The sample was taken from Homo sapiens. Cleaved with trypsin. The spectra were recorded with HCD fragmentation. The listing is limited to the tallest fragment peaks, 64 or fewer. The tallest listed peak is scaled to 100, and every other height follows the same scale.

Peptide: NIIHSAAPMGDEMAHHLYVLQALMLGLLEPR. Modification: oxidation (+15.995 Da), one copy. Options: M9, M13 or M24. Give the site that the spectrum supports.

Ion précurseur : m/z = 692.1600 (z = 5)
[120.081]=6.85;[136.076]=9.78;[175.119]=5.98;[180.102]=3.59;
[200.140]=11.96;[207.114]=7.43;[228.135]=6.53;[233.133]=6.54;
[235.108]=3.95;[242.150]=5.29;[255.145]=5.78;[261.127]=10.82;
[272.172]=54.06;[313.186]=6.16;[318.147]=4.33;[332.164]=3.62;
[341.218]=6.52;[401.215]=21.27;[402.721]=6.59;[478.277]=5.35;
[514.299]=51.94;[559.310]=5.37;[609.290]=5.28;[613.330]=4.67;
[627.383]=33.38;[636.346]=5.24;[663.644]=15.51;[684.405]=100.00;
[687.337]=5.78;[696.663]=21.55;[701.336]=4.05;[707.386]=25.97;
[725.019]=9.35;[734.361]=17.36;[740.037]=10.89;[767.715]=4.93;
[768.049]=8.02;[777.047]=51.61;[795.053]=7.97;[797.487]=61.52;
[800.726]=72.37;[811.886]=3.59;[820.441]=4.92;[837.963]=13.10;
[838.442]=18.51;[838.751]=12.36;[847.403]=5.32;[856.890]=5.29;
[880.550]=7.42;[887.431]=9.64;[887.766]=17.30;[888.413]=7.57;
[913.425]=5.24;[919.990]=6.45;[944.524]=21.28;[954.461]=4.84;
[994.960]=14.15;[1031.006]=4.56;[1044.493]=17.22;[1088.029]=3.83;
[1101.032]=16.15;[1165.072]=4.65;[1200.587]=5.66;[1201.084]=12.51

There is a fit between b19+++ at 696.663, b21+++ at 777.047 and b22+++ at 800.726 and M24, and none between b19+++ at 696.663, b21+++ at 777.047 and b22+++ at 800.726 and M13. Looking at b19+++ at 696.663, b21+++ at 777.047 and b22+++ at 800.726, the match is with M24, not with M9. NIIHSAAPMGDEMAHHLYVLQALM[Oxidation]LGLLEPR, with M24 as the site.

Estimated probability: 0.99
Matched peaks:
- 684.405: y6+
- 800.726: b22+++
- 797.487: y7+
- 272.172: y2+
- 514.299: y4+
- 777.047: b21+++
- 627.383: y5+
- 707.386: b7+
- 696.663: b19+++
- 944.524: y8+
- 401.215: y3+
- 734.361: b20+++
- 887.766: b24+++ iso1
- 1044.493: b19++
- 1101.032: b20++
- 663.644: b18+++
- 994.960: b18++
- 1201.084: b22++ iso1
- 200.140: a2+
- 261.127: LM[Oxidation] internal
- 136.076: immonium Y
- 887.431: b24+++
- 402.721: b8++
- 233.133: LM[Oxidation]-CO internal
- 228.135: b2+
- 341.218: b3+
- 313.186: LQA internal
- 175.119: y1+
- 255.145: y2-NH3+
- 1200.587: b22++
- 478.277: b4+
- 242.150: LQ internal
- 856.890: b16++
- 609.290: b17+++
- 636.346: b6+
- 913.425: b17++
- 1165.072: b21++
- 318.147: M[Oxidation]LG internal
- 332.164: ALM[Oxidation] internal